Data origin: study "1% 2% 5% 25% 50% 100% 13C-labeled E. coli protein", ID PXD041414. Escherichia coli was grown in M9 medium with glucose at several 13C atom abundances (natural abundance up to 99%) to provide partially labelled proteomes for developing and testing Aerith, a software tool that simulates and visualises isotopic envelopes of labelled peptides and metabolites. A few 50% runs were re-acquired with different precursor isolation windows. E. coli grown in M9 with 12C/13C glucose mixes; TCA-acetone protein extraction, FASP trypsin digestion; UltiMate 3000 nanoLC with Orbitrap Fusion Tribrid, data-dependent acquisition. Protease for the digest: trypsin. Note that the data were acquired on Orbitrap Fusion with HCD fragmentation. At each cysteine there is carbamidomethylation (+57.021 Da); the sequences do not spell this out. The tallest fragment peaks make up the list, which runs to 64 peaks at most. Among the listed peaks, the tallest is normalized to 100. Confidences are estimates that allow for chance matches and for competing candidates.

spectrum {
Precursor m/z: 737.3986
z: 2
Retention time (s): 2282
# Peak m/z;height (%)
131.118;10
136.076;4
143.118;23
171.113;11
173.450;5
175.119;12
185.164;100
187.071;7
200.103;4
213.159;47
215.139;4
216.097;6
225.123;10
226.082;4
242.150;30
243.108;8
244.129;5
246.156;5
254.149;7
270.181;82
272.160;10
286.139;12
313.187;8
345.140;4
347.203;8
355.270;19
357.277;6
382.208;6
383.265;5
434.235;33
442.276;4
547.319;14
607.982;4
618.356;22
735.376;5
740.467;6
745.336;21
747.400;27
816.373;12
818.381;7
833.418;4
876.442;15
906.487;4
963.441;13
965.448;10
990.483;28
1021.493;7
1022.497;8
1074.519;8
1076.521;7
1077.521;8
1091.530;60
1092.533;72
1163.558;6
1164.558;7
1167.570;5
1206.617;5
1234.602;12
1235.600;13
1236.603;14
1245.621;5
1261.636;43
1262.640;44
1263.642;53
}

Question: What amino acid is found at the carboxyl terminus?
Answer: R, arginine.

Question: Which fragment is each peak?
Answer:
y1 +R: 175.12
y2 +A: 246.16
y3 +T: 347.20
y4 +S: 434.24
y5 +I: 547.32
y6 +A: 618.36
y7 +E: 747.40
y8 +E: 876.44
y9 +N: 990.48
y10 +T: 1091.53
y12 +GI: 1261.64
b2 +VI: 213.16
b3 +G: 270.18
b4 +I: 383.27
a2: 185.16
a4: 355.27
int(IG-CO): 143.12
int(IG): 171.11
int(IT): 215.14
int(TN): 216.10
int(GIT-H2O): 254.15
int(GIT): 272.16
int(TNE): 345.14
y10 isotope: 1092.53
y12 isotope: 1262.64
y12 2nd isotope: 1263.64

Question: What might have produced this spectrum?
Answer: VIGITNEEAISTAR
Est. probability: 0.99
Could also be: -

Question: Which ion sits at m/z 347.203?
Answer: m/z: 347.203 | Ion: y3 | Description: the last 3 residues (TAR), charge 1+

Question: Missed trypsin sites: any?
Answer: None.